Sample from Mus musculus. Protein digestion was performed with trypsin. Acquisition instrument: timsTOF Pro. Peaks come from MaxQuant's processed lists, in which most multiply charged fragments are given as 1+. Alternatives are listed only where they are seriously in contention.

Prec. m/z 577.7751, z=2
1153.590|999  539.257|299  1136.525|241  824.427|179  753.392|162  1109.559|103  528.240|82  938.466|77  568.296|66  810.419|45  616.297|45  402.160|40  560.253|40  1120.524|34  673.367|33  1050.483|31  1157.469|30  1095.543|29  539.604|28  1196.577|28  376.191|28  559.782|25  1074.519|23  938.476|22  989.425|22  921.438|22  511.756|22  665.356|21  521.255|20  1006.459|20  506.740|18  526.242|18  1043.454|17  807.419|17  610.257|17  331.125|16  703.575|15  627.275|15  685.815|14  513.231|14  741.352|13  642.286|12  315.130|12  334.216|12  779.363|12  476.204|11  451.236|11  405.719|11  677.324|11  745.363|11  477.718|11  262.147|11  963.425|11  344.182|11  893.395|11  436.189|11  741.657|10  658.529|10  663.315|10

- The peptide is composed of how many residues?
  A total of 9 residues.

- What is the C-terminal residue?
  Arginine [R].

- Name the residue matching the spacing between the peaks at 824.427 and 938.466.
  Gap: 114.039 | Match: asparagine (N) | Residue mass: 114.043

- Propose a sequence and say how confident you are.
  DTNAK[hydroxyisobutyryl]YNSR, 90%

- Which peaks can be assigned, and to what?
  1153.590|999 [unknown]  539.257|299 [y4+]  1136.525|241 [unknown]  824.427|179 [y6+]  753.392|162 [y5+]  1109.559|103 [unknown]  528.240|82 [unknown]  938.466|77 [y7+]  568.296|66 [unknown]  810.419|45 [unknown]  616.297|45 [b5+]  402.160|40 [b4+]  560.253|40 [unknown]  1120.524|34 [unknown]  673.367|33 [unknown]  1050.483|31 [unknown]  1157.469|30 [unknown]  1095.543|29 [unknown]  539.604|28 [unknown]  1196.577|28 [unknown]  376.191|28 [y3+]  559.782|25 [unknown]  1074.519|23 [unknown]  938.476|22 [unknown]  989.425|22 [unknown]  921.438|22 [y7-NH3+]  511.756|22 [y8-NH3++]  665.356|21 [unknown]  521.255|20 [y4-H2O+]  1006.459|20 [unknown]  506.740|18 [unknown]  526.242|18 [unknown]  1043.454|17 [unknown]  807.419|17 [unknown]  610.257|17 [unknown]  331.125|16 [b3+]  703.575|15 [unknown]  627.275|15 [unknown]  685.815|14 [unknown]  513.231|14 [unknown]  741.352|13 [unknown]  642.286|12 [unknown]  315.130|12 [unknown]  334.216|12 [unknown]  779.363|12 [b6+]  476.204|11 [unknown]  451.236|11 [unknown]  405.719|11 [unknown]  677.324|11 [unknown]  745.363|11 [unknown]  477.718|11 [unknown]  262.147|11 [y2+]  963.425|11 [b8-NH3+]  344.182|11 [unknown]  893.395|11 [b7+]  436.189|11 [unknown]  741.657|10 [unknown]  658.529|10 [unknown]  663.315|10 [unknown]

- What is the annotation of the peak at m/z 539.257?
  m/z 539.257 corresponds to y4+, i.e. the last 4 residues (YNSR), charge 1+.

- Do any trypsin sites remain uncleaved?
  It has none.

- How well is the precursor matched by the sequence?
  The computed m/z is 577.7755; the error is therefore -0.6 ppm.

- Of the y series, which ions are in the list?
  y2, y3, y4, y5, y6 and y7.